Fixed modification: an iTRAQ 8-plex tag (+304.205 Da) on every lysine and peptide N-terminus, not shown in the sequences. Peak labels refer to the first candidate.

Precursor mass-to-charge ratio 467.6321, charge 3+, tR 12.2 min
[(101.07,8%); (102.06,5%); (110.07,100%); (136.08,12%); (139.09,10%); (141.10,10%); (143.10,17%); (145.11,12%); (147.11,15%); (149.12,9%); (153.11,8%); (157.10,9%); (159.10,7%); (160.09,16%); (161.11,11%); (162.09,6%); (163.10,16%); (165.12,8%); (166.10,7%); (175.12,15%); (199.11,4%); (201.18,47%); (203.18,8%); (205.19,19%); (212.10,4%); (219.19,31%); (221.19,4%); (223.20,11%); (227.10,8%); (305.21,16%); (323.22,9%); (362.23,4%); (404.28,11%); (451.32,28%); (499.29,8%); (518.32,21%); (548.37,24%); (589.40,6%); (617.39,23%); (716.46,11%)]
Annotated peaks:
451.32	y1 +K
548.37	y2 +P
404.28	b1 +V
518.32	b2 +N
617.39	b3 +V
716.46	b4 +V
589.40	a3
110.07	immonium H
305.21	tag ion
Top hit: VNVVHPK, high, 99%
Elemental formula: C50[13C]14H109N17[15N]2O15
Calculated mass: 1399.8761 Da
Mass error: -1.2 ppm
Bonds covered: 6 of 6
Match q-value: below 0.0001
Source protein: Phosphoserine aminotransferase (A0A3Q1FVY5)
Protein positions: 120-126
Protein's organism: Acanthochromis polyacanthus
Precursor neutral mass: 1399.874 Da

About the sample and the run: The sample material stems from Acanthochromis polyacanthus. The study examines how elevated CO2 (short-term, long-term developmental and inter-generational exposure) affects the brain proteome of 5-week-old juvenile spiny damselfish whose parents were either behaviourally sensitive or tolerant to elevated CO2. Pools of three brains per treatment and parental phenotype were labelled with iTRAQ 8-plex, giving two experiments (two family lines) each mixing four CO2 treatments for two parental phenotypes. Whole brain proteins from AllPrep flow-through, acetone precipitated, urea lysis, trypsin digestion, Sep-Pak desalting, iTRAQ 8-plex labelling of pooled samples, SCX fractionation into 15 fractions, nanoLC-MS/MS on Q Exactive HF, positive mode, top-10 HCD, three technical replicates. Sample conditions: material: whole brain; time: juvenile, 5 weeks old; extract: protein, tryptic peptides, SCX fractionated; mixed channels: control and elevated CO2 (short-term, long-term, inter-generational) for sensitive and tolerant parental phenotypes. Enzyme: trypsin. Data acquired on Q Exactive HF.